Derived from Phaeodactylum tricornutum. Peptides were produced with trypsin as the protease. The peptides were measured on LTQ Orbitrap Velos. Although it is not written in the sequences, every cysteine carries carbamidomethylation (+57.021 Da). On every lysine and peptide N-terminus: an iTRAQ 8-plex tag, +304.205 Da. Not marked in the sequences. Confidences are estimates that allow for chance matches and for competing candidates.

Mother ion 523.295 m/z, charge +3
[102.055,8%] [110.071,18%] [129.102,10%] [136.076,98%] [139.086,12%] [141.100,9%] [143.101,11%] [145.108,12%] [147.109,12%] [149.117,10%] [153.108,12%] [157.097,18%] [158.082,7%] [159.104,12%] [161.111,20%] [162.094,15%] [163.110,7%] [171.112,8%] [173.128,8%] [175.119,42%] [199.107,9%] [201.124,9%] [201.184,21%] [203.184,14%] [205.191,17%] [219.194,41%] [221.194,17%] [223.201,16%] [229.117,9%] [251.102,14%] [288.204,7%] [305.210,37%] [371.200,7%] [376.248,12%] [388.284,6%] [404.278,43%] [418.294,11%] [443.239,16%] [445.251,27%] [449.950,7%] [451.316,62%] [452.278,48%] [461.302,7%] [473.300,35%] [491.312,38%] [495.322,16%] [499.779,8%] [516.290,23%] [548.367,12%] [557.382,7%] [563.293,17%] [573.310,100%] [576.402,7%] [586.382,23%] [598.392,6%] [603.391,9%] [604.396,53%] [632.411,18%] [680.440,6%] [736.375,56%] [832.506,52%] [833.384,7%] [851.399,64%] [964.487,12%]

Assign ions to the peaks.
| m/z | ion |
|---|---|
| 175.12 | y1 +R |
| 445.25 | y4 +GNV |
| 516.29 | y5 +A |
| 573.31 | y6 +G |
| 736.38 | y7 +Y |
| 851.40 | y8 +D |
| 964.49 | y9 +L |
| 404.28 | b1 +V |
| 491.31 | b2 +S |
| 604.40 | b3 +L |
| 832.51 | b5 +LD |
| 371.20 | y3-NH3 |
| 833.38 | y8-H2O |
| 473.30 | b2-H2O |
| 586.38 | b3-H2O |
| 576.40 | a3 |
| 173.13 | internal SL-CO |
| 201.12 | internal SL |
| 229.12 | internal LD |
| 136.08 | immonium Y |
| 305.21 | tag ion |

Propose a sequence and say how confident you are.
  VSLLDYGAGNVR - confident, 99%

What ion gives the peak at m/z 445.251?
The m/z 445.251 peak is y4, meaning the last 4 residues (GNVR), charge 1+.

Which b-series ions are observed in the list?
b1, b2, b3 and b5.

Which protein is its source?
Glutamine amidotransferase domain-containing protein (PTTT1_LOCUS51732, A0A8J9TNB6), residues 6 to 17.